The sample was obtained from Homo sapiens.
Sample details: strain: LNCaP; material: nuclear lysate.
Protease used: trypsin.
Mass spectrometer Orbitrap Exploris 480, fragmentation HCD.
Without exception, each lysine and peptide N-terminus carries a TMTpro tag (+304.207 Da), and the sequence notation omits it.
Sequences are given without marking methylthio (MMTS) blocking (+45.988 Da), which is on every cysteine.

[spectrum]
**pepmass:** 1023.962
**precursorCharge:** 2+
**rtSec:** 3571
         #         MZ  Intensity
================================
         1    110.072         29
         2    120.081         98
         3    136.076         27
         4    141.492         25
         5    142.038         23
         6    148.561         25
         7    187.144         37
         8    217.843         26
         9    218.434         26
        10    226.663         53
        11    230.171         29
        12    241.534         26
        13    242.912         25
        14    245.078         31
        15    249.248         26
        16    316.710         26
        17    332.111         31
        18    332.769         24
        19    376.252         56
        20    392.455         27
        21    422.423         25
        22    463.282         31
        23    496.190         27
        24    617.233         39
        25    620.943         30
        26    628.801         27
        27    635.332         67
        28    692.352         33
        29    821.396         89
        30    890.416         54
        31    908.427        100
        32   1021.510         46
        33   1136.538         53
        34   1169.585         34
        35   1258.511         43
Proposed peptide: ASGDGESLDEDSEFTLA
How sure: almost certain, 99%
Modifications: only the fixed ones | Elemental formula: C79[13C]7H132N18[15N]2O37 | Intensity explained: 50% | Backbone bonds with an ion: 8 of 16 | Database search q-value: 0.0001 | Protein match: Nucleosome assembly protein 1-like 4 (NAP1L4, Q99733) | Residues: 298-314 | Organism: Homo sapiens | Neutral mass: 2045.909 Da
Assignments:
m/z 120.081: imm(F)
m/z 245.078: int(DE)
m/z 332.111: int(EDS)
m/z 376.252: b1
m/z 463.282: b2
m/z 635.332: b4
m/z 692.352: b5
m/z 821.396: b6
m/z 890.416: b7-H2O
m/z 908.427: b7
m/z 1021.510: b8
m/z 1136.538: b9